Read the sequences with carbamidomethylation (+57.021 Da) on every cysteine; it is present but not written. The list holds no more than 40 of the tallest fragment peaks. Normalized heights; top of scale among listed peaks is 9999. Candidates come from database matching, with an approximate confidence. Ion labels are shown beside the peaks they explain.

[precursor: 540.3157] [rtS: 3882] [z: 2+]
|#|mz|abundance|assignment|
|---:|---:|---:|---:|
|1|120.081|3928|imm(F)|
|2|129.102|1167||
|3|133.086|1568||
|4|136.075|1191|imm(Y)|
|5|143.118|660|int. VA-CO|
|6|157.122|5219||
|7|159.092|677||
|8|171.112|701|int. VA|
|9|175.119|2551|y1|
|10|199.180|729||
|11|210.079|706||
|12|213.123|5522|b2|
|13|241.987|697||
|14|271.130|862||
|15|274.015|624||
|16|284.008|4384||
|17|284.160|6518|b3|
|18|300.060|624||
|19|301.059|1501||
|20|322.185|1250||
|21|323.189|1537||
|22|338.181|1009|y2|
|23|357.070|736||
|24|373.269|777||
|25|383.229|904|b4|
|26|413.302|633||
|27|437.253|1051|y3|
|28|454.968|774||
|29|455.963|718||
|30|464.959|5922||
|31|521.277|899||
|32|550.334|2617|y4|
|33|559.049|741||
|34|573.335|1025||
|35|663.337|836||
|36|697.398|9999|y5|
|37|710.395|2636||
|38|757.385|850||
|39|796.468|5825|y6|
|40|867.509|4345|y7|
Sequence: (ac)-AVAVFLVYR
Estimated confidence: 0.99
Modifications: acetylation on the N-terminus | Formula: C53H82N12O12 | Intensity explained: 55% | Bonds covered: 7 of 8 | Stretches of unproven order: A1-V2

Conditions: Sample species: Homo sapiens. How were the ions fragmented? By HCD.